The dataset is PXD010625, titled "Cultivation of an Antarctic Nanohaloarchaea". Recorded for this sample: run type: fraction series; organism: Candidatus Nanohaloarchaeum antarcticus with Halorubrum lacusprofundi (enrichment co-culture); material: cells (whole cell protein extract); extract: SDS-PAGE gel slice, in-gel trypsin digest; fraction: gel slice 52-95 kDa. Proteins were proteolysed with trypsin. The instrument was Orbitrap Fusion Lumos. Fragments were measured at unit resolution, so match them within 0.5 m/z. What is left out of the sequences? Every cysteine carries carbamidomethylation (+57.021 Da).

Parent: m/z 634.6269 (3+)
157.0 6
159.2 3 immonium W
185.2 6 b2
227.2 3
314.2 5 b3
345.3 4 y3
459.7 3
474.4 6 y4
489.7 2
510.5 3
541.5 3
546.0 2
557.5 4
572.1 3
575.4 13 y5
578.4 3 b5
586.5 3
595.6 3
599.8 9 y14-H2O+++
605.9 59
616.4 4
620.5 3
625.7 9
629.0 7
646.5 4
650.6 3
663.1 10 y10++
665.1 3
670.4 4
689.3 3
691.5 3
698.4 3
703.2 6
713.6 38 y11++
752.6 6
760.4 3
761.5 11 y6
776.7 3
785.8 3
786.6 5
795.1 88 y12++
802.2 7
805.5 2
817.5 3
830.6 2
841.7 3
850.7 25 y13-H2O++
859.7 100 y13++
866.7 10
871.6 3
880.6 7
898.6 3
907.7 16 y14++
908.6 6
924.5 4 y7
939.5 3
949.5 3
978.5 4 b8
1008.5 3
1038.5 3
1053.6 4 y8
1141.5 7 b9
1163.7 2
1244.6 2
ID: SPEYTDREYWTEVAR
How sure: 99%
Mods: none | Elemental formula: C84H120N22O29 | Mass error: -0.1 ppm | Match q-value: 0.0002 | Precursor neutral mass: 1900.859 Da